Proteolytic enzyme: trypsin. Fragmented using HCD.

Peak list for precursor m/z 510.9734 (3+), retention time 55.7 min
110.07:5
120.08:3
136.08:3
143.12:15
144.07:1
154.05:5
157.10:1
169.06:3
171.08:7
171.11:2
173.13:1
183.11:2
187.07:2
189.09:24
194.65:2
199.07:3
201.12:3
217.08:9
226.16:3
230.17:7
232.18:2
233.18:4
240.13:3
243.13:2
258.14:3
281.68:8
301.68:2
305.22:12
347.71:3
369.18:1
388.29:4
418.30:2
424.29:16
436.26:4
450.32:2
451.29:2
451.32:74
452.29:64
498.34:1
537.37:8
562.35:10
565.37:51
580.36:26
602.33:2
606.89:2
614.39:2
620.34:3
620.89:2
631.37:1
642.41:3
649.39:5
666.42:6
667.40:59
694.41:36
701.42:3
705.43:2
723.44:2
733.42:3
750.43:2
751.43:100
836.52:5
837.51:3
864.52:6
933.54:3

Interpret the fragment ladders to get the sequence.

Since the precursor at m/z 510.9734 has charge 3+, its neutral mass is 1529.898 Da.

y series (read from the C-terminus; start 19.018, water plus a proton):
y1 451.32: +432.30 = K(+304.21)
y2 580.36: +129.04 = E
y3 667.40: +87.04 = S
The last y ion falls 863.51 short of MH+, which corresponds to a gap, not read here

From a start of one proton (1.007), the b ions read from the N-terminal end:
b1 452.29: +451.28 = F with the terminal +304.21
b2 565.37: +113.08 = L/I
b3 694.41: +129.04 = E
b4 751.43: +57.02 = G
b5 864.52: +113.09 = L/I
What is left from the last b ion to MH+ less water: 648.38 = a gap, not read here

It matches (tmtpro)-FIEGISEK(tmtpro), which is 1529.895 Da by calculation. Note that the steps do not separate L from I.

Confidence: firm, 99%
Peak annotations: {"120.08": "Imm-F", "143.12": "internal GI-CO", "169.06": "internal EG-H2O", "171.11": "internal GI", "173.13": "internal IS-CO", "183.11": "internal IS-H2O", "187.07": "internal EG", "189.09": "internal SE-CO", "199.07": "internal SE-H2O", "201.12": "internal IS", "217.08": "internal SE", "226.16": "y1^2+", "240.13": "internal GIS-H2O", "243.13": "internal IE", "258.14": "internal GIS", "281.68": "y2-H2O^2+", "305.22": "intact tag", "424.29": "a1", "451.32": "y1", "452.29": "b1", "537.37": "a2", "562.35": "y2-H2O", "565.37": "b2", "580.36": "y2", "649.39": "y3-H2O", "666.42": "a3", "667.40": "y3", "694.41": "b3", "723.44": "a4", "733.42": "b4-H2O", "751.43": "b4", "836.52": "a5", "864.52": "b5", "933.54": "b6-H2O"}